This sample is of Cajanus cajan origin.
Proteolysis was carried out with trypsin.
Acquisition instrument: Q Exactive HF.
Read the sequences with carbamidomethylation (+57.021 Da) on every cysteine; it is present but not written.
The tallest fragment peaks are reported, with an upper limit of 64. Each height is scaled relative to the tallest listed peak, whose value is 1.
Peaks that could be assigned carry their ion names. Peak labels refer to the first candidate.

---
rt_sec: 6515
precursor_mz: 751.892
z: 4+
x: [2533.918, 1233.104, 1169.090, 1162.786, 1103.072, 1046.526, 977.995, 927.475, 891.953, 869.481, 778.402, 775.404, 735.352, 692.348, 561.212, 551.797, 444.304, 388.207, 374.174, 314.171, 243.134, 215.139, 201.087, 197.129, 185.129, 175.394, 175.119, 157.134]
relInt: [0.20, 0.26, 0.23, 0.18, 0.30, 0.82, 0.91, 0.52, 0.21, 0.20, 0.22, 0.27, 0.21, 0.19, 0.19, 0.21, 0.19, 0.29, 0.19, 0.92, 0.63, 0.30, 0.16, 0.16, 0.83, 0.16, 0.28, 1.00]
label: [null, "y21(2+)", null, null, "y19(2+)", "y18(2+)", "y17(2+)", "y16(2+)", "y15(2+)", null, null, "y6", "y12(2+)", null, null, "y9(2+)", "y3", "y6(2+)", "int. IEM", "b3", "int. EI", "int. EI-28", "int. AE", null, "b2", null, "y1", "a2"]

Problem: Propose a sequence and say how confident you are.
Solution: LAEIIEMIHTASLIHDDVLDESDLRR
Chance of being right: 0.99

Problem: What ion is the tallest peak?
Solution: mz=157.134; ion=a2; description=the first 2 residues (LA), charge 1+, minus CO

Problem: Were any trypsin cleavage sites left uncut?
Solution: Yes, 1; the enzyme did not cut after R25.

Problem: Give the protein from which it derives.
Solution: Prenyl transferase (KK1_041522, A0A151R459), residues 174 to 199.